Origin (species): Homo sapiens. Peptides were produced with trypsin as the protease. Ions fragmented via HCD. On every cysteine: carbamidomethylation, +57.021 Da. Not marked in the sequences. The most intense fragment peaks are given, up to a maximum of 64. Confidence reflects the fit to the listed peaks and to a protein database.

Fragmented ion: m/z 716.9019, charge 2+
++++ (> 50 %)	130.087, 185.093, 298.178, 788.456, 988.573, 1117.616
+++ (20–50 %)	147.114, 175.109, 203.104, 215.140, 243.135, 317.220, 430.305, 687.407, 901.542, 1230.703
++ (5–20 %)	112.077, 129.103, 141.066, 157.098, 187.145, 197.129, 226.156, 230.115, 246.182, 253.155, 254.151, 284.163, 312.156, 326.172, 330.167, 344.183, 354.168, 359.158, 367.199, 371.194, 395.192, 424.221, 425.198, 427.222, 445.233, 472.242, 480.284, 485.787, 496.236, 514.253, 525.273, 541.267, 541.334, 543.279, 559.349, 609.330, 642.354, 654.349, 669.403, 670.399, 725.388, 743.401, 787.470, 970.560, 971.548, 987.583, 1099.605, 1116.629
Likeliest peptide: TTLESLTQQ[Deamidated]LAVK
Confidence: very likely
Close rivals: TTLESLTQ[Deamidated]QLAVK - long shot
Molecular formula: C62H109N15O23 | Calculated mass: 1431.7821 Da | Bonds covered: 11 of 12 | Stretches of unproven order: none
Marked peaks (top candidate):
| m/z | ion |
|---|---|
| 147.114 | y(1) |
| 246.182 | y(2) |
| 317.220 | y(3) |
| 430.305 | y(4) |
| 559.349 | y(5) |
| 687.407 | y(6) |
| 788.456 | y(7) |
| 901.542 | y(8) |
| 988.573 | y(9) |
| 1117.616 | y(10) |
| 1230.703 | y(11) |
| 203.104 | b(2) |
| 445.233 | b(4) |
| 129.103 | y(1)-H2O |
| 130.087 | y(1)-NH3 |
| 970.560 | y(9)-H2O |
| 971.548 | y(9)-NH3 |
| 485.787 | y(9)-H2O²⁺ |
| 1099.605 | y(10)-H2O |
| 185.093 | b(2)-H2O |
| 298.178 | b(3)-H2O |
| 427.222 | b(4)-H2O |
| 514.253 | b(5)-H2O |
| 175.109 | a(2) |
| 187.145 | internal TL-CO |
| 197.129 | internal TL-H2O |
| 215.140 | internal TL |
| 230.115 | internal TQ |
| 243.135 | internal LE |
| 312.156 | internal LES-H2O |
| 326.172 | internal TLE-H2O |
| 330.167 | internal LES |
| 344.183 | internal TLE |
| 359.158 | internal TQQ[Deamidated] |
| 371.194 | internal QQ[Deamidated]L |
| 472.242 | internal LTQQ[Deamidated] |